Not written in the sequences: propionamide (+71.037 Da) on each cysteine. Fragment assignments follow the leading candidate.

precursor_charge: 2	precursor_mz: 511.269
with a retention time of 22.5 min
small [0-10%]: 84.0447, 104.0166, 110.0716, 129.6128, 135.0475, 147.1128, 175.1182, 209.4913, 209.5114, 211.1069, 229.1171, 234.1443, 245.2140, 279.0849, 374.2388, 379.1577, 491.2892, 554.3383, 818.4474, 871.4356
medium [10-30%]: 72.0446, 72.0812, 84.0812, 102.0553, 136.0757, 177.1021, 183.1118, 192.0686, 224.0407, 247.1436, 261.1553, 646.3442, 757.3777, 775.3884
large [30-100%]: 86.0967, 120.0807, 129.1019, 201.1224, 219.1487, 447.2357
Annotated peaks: immonium V = 72.0812; immonium E-H2O = 84.0447; immonium K-NH3 = 84.0812; immonium L/I = 86.0967; immonium E = 102.0553; immonium F = 120.0807; y1-H2O = 129.1019; y1 = 147.1128; internal VE-CO = 201.1224; internal VE-H2O = 211.1069; a2 = 219.1487; internal VE = 229.1171; b2 = 247.1436; y2 = 261.1553; y3 = 374.2388; y6 = 646.3442; y7-H2O = 757.3777; y7 = 775.3884
Best candidate: FVEGTNINK, secure, 99%
Calculated monoisotopic mass: 1020.5240 Da; Explained intensity: 62%; Protein match: Kinesin-like protein KIF18A (Kif18a, Q91WD7); Order taken from the database: F1-V2, G4-N6

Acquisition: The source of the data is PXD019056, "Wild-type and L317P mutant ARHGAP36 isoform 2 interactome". Sample source (organism): Mus musculus. The peptides result from digestion with trypsin.